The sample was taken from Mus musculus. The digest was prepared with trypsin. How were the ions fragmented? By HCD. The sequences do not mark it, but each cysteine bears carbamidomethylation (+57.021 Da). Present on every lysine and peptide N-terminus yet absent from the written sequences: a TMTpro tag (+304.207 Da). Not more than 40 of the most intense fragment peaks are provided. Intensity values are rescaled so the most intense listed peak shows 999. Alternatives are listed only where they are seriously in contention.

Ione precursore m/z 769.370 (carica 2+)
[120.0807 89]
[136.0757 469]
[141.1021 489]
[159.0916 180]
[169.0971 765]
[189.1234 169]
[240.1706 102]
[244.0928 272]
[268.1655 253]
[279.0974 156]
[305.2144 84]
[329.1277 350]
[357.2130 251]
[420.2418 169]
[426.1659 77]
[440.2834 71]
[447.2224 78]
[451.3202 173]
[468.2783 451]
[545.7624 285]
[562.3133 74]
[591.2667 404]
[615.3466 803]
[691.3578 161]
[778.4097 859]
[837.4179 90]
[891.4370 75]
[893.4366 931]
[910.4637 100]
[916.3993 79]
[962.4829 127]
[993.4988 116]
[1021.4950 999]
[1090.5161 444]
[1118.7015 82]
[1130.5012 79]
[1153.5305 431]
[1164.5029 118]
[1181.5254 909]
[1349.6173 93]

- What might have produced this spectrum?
  YFYDQCPAVA (0.99)

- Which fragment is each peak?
  y2 = 189.1234, y4 = 357.2130, b1 = 468.2783, b2 = 615.3466, b3 = 778.4097, b4 = 893.4366, b5 = 1021.4950, b6 = 1181.5254, b8 = 1349.6173, b6-NH3 = 1164.5029, a1 = 440.2834, a5 = 993.4988, a6 = 1153.5305, int. PA-CO = 141.1021, int. PA = 169.0971, int. DQ = 244.0928, int. PAV = 268.1655, int. YD = 279.0974, int. CPA = 329.1277, int. FYD = 426.1659, imm(F) = 120.0807, imm(Y) = 136.0757, whole tag = 305.2144